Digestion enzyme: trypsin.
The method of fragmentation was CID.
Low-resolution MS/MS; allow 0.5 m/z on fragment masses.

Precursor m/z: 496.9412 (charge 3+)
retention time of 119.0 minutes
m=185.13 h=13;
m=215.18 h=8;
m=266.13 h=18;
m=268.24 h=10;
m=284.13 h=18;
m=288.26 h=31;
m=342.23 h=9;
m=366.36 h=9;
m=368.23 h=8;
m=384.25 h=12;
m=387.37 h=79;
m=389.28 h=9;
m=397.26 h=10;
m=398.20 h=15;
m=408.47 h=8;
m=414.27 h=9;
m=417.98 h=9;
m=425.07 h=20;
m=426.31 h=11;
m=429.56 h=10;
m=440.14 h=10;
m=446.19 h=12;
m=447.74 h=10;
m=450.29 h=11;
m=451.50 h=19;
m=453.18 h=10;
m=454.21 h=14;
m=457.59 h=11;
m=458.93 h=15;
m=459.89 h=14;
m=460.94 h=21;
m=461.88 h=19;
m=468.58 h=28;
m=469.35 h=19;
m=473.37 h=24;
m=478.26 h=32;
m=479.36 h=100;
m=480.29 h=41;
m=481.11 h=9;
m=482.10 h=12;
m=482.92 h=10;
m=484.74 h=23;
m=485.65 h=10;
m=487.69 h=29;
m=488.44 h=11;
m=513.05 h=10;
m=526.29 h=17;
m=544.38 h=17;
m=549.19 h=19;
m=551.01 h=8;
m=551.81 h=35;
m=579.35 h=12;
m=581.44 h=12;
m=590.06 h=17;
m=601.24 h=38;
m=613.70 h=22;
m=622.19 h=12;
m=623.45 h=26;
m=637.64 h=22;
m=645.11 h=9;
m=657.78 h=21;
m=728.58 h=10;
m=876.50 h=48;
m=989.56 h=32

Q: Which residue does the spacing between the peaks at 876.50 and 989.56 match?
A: Taking the difference yields 113.06, in agreement with leucine or isoleucine (L/I), residue mass 113.08.

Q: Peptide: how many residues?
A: 13 amino acid residues.

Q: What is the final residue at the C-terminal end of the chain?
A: Arginine, symbol R.

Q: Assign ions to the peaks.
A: 288.26 [y(2) +IR], 387.37 [y(3) +V], 728.58 [y(6) +DLL], 473.37 [y(8)^2+ +GC(cam)], 215.18 [b(2) +TL], 544.38 [b(5) +ESI], 876.50 [b(8) +GC(cam)D], 989.56 [b(9) +L], 551.81 [b(10)^2+ +L]

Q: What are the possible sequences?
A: TLESIGC(cam)DLLVIR
Reliability: very high

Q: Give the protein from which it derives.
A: Aspartate carbamoyltransferase catalytic subunit (pyrB, A6QGA1), residues 88 to 100.

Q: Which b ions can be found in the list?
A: b2, b5, b8, b9 and b10.

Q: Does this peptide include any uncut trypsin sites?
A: No site was missed.

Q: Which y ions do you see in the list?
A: y2, y3, y6 and y8.